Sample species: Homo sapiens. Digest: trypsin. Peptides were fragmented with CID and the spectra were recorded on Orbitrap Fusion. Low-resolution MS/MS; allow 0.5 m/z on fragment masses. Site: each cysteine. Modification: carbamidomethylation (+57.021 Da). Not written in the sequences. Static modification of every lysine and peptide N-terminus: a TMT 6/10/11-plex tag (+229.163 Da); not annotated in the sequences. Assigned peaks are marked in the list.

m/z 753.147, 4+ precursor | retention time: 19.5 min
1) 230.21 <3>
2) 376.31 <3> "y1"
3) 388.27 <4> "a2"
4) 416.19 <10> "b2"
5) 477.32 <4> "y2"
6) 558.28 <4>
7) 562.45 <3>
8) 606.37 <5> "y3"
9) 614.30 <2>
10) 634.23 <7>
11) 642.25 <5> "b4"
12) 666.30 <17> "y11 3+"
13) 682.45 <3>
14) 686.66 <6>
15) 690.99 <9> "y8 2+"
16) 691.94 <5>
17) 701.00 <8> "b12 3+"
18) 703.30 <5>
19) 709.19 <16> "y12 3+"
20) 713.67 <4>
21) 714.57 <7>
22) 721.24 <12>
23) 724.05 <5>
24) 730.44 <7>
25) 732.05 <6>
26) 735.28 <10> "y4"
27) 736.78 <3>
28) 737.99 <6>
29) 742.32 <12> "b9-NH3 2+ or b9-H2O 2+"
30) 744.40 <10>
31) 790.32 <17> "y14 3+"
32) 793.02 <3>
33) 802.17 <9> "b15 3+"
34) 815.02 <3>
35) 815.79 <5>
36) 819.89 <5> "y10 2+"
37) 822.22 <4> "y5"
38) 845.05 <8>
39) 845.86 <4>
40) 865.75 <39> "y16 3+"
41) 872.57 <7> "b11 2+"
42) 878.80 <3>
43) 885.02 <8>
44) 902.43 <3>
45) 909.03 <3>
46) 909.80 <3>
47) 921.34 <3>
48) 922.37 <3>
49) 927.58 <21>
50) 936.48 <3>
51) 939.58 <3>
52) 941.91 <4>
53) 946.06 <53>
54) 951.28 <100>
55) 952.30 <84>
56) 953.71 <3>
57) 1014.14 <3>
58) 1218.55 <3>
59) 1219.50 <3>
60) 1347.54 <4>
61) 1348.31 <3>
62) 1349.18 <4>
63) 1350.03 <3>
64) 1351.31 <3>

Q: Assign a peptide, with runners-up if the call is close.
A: GEPENEEKEENKSSEETK
Confidence: 99%

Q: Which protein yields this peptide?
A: Heterochromatin protein 1-binding protein 3 (HP1BP3, Q5SSJ5), residues 98 to 115.